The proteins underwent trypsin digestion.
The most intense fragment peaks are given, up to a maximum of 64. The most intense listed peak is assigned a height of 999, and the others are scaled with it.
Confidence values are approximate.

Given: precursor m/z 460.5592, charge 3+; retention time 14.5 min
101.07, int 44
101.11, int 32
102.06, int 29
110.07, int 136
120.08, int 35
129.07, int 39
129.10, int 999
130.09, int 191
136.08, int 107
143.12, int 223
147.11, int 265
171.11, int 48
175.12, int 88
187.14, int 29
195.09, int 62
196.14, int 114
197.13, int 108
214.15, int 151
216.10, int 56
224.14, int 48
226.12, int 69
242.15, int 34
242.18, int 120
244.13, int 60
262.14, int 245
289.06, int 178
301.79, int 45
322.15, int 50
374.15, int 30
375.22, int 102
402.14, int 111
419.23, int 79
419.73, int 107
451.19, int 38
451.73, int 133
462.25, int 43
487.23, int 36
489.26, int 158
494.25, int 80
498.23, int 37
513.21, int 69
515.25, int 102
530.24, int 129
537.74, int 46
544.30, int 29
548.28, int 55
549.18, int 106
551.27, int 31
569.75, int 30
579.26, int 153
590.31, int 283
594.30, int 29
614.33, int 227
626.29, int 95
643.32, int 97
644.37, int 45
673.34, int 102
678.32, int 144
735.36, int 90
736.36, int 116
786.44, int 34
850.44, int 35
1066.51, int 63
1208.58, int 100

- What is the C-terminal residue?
  K, lysine.

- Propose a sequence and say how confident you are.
  KLC[Trioxidation]HLM[Oxidation]TNIDK, probable, 90%

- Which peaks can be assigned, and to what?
  129.10 y1-H2O+; 590.31 y5+; 147.11 y1+; 262.14 y2+; 130.09 y1-NH3+; 489.26 y4+; 110.07 H immonium; 530.24 b4+; 242.18 b2+; 402.14 internal-LC[Trioxidation]H; 549.18 internal-C[Trioxidation]HLM[Oxidation]; 375.22 y3+; 643.32 b5+; 626.29 y10++; 494.25 y8++; 513.21 b4-NH3+; 244.13 y2-H2O+; 537.74 y9-CH4SO++; 462.25 y8-CH4SO++; 850.44 y7+; 786.44 y7-CH4SO+; 101.11 a1+; 569.75 y9++